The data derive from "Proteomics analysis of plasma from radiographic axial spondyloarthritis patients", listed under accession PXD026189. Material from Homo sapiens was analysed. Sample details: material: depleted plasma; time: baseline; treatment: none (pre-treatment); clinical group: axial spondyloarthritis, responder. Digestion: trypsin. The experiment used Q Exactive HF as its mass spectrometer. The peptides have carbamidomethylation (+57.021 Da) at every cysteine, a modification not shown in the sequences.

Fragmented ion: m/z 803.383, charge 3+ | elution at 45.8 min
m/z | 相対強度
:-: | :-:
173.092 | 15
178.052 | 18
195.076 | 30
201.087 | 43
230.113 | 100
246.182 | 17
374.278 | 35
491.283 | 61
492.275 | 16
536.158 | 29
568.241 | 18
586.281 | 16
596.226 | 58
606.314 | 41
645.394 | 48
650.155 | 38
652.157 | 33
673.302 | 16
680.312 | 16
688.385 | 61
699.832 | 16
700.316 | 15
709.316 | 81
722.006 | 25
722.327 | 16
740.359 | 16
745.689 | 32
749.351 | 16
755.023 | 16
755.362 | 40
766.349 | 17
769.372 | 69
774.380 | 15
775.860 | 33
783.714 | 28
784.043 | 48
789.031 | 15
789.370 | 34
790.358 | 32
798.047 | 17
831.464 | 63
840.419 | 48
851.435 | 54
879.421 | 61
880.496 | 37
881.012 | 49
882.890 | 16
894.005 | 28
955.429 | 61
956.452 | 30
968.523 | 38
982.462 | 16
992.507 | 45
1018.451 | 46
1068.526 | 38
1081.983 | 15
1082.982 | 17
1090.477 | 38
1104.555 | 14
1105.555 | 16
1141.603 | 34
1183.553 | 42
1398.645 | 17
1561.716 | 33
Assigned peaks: no ion series assigned
Peptide: no peptide assigned
Precursor neutral mass: 2407.127 Da